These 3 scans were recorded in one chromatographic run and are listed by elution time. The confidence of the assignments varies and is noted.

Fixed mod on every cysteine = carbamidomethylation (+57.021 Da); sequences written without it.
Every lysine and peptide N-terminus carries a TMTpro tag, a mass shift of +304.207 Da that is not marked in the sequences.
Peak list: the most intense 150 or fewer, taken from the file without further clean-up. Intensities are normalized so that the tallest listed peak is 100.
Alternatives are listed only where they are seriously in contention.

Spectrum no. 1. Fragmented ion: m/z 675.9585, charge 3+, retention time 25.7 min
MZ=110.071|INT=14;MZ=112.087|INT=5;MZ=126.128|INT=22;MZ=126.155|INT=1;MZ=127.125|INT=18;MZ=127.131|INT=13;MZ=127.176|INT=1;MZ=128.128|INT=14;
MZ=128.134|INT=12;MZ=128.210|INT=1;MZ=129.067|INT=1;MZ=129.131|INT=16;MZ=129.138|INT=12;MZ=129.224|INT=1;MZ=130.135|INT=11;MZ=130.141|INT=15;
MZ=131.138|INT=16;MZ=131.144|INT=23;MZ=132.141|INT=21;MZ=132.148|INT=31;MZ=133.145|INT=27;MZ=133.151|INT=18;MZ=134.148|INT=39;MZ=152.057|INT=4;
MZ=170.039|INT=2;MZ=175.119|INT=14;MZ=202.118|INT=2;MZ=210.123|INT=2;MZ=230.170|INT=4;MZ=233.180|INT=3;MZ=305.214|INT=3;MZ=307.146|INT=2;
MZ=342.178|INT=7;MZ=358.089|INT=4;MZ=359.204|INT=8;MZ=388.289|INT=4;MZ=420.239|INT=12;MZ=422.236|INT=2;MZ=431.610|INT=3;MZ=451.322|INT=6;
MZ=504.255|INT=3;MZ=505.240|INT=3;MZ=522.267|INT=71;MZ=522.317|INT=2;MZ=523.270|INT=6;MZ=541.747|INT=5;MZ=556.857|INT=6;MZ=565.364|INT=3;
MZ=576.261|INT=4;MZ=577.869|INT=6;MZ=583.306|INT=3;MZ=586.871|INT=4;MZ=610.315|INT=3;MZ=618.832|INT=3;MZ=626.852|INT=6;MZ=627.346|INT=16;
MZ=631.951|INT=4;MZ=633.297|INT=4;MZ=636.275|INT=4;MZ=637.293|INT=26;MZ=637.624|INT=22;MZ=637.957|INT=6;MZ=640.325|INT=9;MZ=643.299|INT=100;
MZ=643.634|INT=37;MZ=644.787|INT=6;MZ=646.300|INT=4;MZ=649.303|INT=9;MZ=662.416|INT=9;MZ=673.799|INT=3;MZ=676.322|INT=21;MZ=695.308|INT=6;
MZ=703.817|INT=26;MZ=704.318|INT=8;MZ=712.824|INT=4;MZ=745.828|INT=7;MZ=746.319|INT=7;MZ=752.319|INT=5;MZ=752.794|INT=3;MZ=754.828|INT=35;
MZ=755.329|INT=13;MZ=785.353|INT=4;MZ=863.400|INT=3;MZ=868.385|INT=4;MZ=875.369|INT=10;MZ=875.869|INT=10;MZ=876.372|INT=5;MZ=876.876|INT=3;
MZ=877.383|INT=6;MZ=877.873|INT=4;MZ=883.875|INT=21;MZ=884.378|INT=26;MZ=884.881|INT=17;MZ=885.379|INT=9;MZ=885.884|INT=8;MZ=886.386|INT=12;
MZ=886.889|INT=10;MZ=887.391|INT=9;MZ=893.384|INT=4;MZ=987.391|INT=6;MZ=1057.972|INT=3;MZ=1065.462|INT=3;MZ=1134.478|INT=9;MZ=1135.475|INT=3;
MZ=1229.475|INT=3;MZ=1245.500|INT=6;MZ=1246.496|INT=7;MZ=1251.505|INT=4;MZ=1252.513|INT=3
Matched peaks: 110.071 immonium H | 112.087 immonium R-NH3 | 126.128 tag reporter | 127.125 tag reporter | 127.131 tag reporter | 128.128 tag reporter | 128.134 tag reporter | 129.131 tag reporter | 129.138 tag reporter | 130.135 tag reporter | 130.141 tag reporter | 131.138 tag reporter | 131.144 tag reporter | 132.141 tag reporter | 132.148 tag reporter | 133.145 tag reporter | 133.151 tag reporter | 134.148 tag reporter | 175.119 y1 | 305.214 tag ion | 342.178 y3-NH3 | 359.204 y3 | 420.239 b1 | 504.255 y4-H2O | 505.240 y4-NH3 | 522.267 y4 | 523.270 y4 isotope | 541.747 y9++ | 576.261 y10-H3PO4++ | 583.306 b2 | 637.293 y5 | 640.325 b3 | 643.299 precursor-H3PO4+++ | 643.634 precursor-H3PO4+++ isotope | 644.787 y11-H3PO4++ | 646.300 b9-H3PO4++ | 703.817 b10-H3PO4++ | 704.318 b10-H3PO4++ isotope | 752.319 y6 | 754.828 y13-H3PO4++ | 755.329 y13-H3PO4++ isotope | 785.353 b11-H3PO4++ | 877.383 b13-H3PO4++ | 1065.462 y9-NH3
Interpretation: DYGHS(ph)SSRDDYPSR
Assignment confidence: 0.98
Alternatives: none in contention
PTMs: phosphorylation on S5
Residues the ladder does not order: H4-S5, S6-R8, P12-S13

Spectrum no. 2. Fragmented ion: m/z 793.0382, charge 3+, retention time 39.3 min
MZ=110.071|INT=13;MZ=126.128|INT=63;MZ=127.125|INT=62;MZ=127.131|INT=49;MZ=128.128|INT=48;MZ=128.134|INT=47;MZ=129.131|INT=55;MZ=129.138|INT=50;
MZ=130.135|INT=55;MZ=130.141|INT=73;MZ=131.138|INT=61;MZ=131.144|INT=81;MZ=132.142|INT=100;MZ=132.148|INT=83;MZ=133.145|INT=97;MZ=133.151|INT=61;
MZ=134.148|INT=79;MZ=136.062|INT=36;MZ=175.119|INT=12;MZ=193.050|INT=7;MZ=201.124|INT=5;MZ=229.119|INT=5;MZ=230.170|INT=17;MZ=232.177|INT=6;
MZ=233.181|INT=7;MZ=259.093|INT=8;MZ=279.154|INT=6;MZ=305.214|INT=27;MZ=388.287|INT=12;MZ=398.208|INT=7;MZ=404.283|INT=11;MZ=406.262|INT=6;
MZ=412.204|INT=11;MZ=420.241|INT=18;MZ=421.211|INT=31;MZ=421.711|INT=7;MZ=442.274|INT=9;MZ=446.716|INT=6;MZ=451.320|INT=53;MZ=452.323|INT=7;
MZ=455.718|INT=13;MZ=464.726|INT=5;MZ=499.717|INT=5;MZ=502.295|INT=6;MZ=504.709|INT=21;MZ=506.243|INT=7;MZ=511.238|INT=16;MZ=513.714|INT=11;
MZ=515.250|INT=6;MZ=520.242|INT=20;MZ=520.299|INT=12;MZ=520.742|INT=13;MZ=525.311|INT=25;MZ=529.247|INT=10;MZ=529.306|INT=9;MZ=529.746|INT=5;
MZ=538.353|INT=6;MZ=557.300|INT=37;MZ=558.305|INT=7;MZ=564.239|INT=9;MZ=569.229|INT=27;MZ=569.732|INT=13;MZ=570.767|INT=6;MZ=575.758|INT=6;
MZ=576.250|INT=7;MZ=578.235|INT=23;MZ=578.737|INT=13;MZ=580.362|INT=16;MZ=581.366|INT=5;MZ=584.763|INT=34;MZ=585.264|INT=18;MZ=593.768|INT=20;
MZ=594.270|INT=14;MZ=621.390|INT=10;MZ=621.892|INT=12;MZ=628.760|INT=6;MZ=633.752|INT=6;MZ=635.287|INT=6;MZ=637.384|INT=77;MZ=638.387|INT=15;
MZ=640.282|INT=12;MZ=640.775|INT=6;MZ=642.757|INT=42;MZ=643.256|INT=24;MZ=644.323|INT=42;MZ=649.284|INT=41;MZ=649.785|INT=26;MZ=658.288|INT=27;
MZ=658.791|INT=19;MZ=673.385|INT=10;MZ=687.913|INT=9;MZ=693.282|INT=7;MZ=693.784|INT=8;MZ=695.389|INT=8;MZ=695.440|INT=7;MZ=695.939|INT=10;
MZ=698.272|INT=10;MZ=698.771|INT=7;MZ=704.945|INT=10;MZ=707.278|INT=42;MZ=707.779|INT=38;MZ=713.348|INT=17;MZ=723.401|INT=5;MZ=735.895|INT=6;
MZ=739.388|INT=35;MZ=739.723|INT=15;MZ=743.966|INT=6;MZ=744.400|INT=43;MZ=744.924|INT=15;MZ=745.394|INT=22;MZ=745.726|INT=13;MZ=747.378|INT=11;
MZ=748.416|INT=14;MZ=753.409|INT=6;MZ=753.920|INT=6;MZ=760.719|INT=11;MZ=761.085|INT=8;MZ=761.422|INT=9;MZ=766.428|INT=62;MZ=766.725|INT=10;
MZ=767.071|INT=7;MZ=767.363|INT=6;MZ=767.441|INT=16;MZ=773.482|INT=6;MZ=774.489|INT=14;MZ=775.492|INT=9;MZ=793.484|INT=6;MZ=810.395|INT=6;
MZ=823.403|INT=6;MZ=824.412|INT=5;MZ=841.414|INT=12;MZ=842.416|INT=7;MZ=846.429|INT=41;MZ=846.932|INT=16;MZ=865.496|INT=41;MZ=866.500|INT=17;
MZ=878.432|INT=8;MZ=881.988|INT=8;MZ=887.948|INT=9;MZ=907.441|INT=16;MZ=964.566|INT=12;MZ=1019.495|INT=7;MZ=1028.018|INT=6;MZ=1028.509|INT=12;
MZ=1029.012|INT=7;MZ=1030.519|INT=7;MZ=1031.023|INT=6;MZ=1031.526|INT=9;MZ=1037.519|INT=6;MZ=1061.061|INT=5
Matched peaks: 110.071 immonium H | 126.128 tag reporter | 127.125 tag reporter | 127.131 tag reporter | 128.128 tag reporter | 128.134 tag reporter | 129.131 tag reporter | 129.138 tag reporter | 130.135 tag reporter | 130.141 tag reporter | 131.138 tag reporter | 131.144 tag reporter | 132.142 tag reporter | 132.148 tag reporter | 133.145 tag reporter | 133.151 tag reporter | 134.148 tag reporter | 201.124 internal EV-CO | 229.119 internal EV | 259.093 internal EE | 279.154 b2++ | 305.214 tag ion | 420.241 b1 | 421.211 b5-H3PO4++ | 421.711 b5-H3PO4++ isotope | 451.320 y1 | 452.323 y1 isotope | 464.726 b6-H3PO4++ | 504.709 b6-H2O++ | 513.714 b6++ | 529.247 b7-H3PO4++ | 529.306 a2 | 529.746 b7-H3PO4++ isotope | 557.300 b2 | 558.305 b2 isotope | 569.229 b7-H2O++ | 569.732 b7-H2O++ isotope | 578.235 b7++ | 578.737 b7++ isotope | 580.362 y2 | 581.366 y2 isotope | 593.768 b8-H3PO4++ | 594.270 b8-H3PO4++ isotope | 633.752 b8-H2O++ | 637.384 y3 | 638.387 y3 isotope | 642.757 b8++ | 643.256 b8++ isotope | 658.288 b9-H3PO4++ | 658.791 b9-H3PO4++ isotope | 698.272 b9-H2O++ | 698.771 b9-H2O++ isotope | 707.278 b9++ | 707.779 b9++ isotope | 713.348 b4-H3PO4 | 748.416 y4-H2O | 766.428 y4 | 841.414 b5-H3PO4 | 842.416 b5-H3PO4 isotope | 865.496 y5 | 866.500 y5 isotope | 964.566 y6
Interpretation: DHSS(ph)QSEEEVVEGEK
Assignment confidence: 0.75
Alternatives: DHS(ph)SQSEEEVVEGEK [0.15]; DHSSQS(ph)EEEVVEGEK [0.05]

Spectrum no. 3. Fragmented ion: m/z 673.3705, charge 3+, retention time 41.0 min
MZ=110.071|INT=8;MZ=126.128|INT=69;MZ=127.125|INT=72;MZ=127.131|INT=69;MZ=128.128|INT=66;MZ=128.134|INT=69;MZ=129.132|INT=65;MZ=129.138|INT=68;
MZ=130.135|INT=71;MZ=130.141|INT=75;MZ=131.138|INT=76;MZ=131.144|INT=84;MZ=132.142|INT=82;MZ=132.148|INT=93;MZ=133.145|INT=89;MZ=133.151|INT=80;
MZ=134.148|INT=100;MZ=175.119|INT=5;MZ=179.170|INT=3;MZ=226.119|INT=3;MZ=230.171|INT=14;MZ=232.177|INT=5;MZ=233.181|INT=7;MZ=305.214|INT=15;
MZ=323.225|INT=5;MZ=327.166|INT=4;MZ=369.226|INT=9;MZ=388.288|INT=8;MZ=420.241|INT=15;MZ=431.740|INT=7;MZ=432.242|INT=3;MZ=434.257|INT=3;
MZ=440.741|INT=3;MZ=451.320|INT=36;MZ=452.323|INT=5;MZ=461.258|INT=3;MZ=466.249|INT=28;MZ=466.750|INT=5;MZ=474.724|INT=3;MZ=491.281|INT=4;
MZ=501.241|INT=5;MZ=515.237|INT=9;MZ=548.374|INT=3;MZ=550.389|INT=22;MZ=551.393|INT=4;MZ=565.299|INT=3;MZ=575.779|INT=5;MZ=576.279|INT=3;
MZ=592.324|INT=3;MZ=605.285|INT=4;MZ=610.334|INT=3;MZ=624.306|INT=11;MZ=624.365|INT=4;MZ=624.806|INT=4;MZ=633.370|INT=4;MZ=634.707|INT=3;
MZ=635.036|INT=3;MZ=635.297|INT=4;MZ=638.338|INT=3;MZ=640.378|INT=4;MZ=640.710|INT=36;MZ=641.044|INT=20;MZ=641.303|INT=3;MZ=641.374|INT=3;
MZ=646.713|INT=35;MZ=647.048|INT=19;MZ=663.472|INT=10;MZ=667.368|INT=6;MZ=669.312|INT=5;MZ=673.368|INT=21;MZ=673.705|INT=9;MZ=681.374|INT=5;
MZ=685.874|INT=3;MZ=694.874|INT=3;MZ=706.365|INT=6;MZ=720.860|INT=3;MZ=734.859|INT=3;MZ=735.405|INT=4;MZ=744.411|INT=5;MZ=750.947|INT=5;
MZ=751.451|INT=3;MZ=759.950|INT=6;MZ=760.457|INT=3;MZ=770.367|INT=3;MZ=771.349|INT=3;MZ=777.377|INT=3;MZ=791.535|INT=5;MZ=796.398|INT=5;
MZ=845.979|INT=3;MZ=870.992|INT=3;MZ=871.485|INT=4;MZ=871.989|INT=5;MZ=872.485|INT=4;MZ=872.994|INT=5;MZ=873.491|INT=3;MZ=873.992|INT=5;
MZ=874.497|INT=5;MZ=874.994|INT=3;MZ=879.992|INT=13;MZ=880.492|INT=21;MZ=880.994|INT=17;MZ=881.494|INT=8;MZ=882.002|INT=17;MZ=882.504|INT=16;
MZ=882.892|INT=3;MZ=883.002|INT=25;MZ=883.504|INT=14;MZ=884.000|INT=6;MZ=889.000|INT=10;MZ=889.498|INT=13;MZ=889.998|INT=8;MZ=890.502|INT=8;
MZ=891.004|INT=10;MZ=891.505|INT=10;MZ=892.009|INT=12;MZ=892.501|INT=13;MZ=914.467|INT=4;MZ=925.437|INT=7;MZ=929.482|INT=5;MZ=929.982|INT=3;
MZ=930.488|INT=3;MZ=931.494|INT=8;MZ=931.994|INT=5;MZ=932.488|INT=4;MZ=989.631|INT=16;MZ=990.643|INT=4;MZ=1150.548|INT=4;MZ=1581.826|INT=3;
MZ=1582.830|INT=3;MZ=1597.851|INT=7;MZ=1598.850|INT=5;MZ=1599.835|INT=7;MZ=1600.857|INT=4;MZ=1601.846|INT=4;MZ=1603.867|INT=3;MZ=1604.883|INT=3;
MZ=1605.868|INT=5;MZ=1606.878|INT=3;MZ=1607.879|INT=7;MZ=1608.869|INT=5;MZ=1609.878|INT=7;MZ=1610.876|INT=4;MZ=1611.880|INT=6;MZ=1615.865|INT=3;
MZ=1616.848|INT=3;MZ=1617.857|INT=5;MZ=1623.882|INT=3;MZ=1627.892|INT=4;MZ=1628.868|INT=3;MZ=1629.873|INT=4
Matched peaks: 126.128 tag reporter | 127.125 tag reporter | 127.131 tag reporter | 128.128 tag reporter | 128.134 tag reporter | 129.132 tag reporter | 129.138 tag reporter | 130.135 tag reporter | 130.141 tag reporter | 131.138 tag reporter | 131.144 tag reporter | 132.142 tag reporter | 132.148 tag reporter | 133.145 tag reporter | 133.151 tag reporter | 134.148 tag reporter | 305.214 tag ion | 327.166 internal PTQ | 420.241 b1 | 431.740 b5++ | 432.242 b5++ isotope | 451.320 y1 | 452.323 y1 isotope | 466.249 b6-H3PO4++ | 466.750 b6-H3PO4++ isotope | 491.281 b2 | 515.237 b6++ | 550.389 y2 | 551.393 y2 isotope | 565.299 b8-H3PO4++ | 592.324 b3 | 605.285 b8-H2O++ | 640.710 precursor-H3PO4+++ | 641.044 precursor-H3PO4+++ isotope | 641.374 precursor-H3PO4+++ 2nd isotope | 663.472 y3 | 667.368 precursor-H2O+++ | 669.312 b9-H2O++ | 673.368 precursor+++ | 673.705 precursor+++ isotope | 685.874 b10-H3PO4++ | 706.365 b4 | 734.859 b10++ | 735.405 b11-H3PO4++ | 750.947 y11-H3PO4++ | 751.451 y11-H3PO4++ isotope | 791.535 y4 | 931.494 b6-H3PO4 | 989.631 y6 | 990.643 y6 isotope | 1581.826 y11-NH3 | 1582.830 y11-NH3 isotope
Interpretation: DATNRS(ph)PTQIVK
Assignment confidence: 0.99
Alternatives: none in contention
PTMs: phosphorylation on S6
Residues the ladder does not order: P7-T8

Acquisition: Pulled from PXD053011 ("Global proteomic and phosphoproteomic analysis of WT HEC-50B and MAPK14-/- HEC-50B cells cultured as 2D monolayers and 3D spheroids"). In terms of species, the sample is from Homo sapiens. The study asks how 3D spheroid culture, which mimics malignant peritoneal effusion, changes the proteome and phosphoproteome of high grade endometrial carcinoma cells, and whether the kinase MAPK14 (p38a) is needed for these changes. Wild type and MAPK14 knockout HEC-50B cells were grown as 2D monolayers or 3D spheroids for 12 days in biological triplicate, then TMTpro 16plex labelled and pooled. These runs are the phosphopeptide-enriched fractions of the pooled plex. Sample conditions: strain: HEC-50B; material: cells; time: 12 days culture; extract: phosphopeptides (Fe-NTA enrichment); mixed conditions: wild type and MAPK14 knockout, 2D monolayer and 3D spheroid; fraction: 2. Protein cleavage by trypsin. The fragmentation method was HCD, and the measurements were made on Orbitrap Exploris 480.